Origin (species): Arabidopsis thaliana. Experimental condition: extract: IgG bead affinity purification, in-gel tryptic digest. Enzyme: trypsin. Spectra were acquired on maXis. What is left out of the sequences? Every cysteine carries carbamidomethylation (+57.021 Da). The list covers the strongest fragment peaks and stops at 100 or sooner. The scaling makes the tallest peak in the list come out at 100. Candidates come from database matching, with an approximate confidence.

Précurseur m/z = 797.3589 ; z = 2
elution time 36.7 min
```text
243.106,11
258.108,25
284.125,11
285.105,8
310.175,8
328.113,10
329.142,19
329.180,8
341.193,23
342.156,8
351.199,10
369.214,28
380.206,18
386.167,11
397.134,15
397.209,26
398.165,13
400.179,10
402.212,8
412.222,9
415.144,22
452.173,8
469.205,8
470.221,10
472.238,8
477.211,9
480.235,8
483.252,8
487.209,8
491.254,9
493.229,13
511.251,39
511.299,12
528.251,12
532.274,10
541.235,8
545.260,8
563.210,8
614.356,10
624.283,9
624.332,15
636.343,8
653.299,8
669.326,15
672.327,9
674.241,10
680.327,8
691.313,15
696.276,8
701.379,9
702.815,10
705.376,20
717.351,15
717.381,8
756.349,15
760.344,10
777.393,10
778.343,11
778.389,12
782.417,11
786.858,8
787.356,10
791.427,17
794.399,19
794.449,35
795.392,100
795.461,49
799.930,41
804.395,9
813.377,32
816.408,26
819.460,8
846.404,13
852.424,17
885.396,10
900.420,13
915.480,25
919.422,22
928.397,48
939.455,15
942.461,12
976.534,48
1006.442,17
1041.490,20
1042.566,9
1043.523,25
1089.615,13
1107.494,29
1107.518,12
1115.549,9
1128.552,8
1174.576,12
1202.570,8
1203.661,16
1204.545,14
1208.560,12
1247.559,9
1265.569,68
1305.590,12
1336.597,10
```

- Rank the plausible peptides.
  ADAAGTTSDLYM[Oxidation]AYK (0.99)

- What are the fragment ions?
  b3 (258.108), y2 (310.175), b4 (329.142), b5 (386.167), b6-H2O (469.205), b6 (487.209), y4 (528.251), y9-H2O 2+ (545.260), y11-H2O 2+ (624.283), y5 (691.313), y6-NH3 (787.356), y6 (804.395), b10-H2O (885.396), y7 (919.422), y8-CH4SO (942.461), y8 (1006.442), y9 (1107.494), y10 (1208.560), y11-H2O (1247.559), y11 (1265.569), y12 (1336.597)
Another precursor seems to contribute: TALTYIDGSGNWHR, charge 2, m/z 795.89; its peaks: y6 (756.349), y7 (813.377), y8 (928.397), y9 (1041.490), y10 (1204.545), y11 (1305.590)